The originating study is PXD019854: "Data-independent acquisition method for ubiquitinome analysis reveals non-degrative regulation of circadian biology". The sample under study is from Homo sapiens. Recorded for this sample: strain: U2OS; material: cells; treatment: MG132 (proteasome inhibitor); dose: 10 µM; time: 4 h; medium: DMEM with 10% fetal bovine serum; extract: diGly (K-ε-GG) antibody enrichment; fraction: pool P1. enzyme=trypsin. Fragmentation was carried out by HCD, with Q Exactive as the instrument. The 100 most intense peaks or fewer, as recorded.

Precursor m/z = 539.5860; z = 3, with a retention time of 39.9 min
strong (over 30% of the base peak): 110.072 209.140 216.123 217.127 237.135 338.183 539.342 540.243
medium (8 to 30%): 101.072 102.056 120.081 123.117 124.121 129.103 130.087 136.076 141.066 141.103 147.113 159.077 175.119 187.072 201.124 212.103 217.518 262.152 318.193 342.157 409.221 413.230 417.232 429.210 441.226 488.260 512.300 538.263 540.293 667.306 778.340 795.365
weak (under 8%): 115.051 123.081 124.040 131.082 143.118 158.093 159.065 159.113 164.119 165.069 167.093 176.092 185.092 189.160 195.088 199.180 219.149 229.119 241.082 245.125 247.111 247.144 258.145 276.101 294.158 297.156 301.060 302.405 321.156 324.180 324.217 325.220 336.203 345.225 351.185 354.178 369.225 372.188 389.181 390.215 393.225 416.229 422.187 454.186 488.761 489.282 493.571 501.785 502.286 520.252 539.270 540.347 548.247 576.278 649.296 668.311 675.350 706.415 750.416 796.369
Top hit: GEK[GG]FVM[Oxidation]QEEFSR, 99%
Modified residues: a diglycine remnant of ubiquitin on K3 and oxidation on M6; Monoisotopic mass: 1615.7301 Da; Precursor error: +3.8 ppm; Explained intensity: 19%; Protein's organism: Homo sapiens; Residues the ladder does not order: G1-E2
Fragment annotation: 101.072 -> Q immonium; 102.056 -> E immonium; 120.081 -> F immonium; 158.093 -> y1-NH3; 159.077 -> a2; 175.119 -> y1; 187.072 -> b2; 245.125 -> y2-NH3; 262.152 -> y2; 389.181 -> y6-H2O^2; 409.221 -> y3; 429.210 -> b3; 489.282 -> internal K[GG]FV; 520.252 -> y4-H2O; 576.278 -> b4; 649.296 -> y5-H2O; 667.306 -> y5; 668.311 -> y5 iso1; 675.350 -> b5; 778.340 -> y6-NH3; 795.365 -> y6; 796.369 -> y6 iso1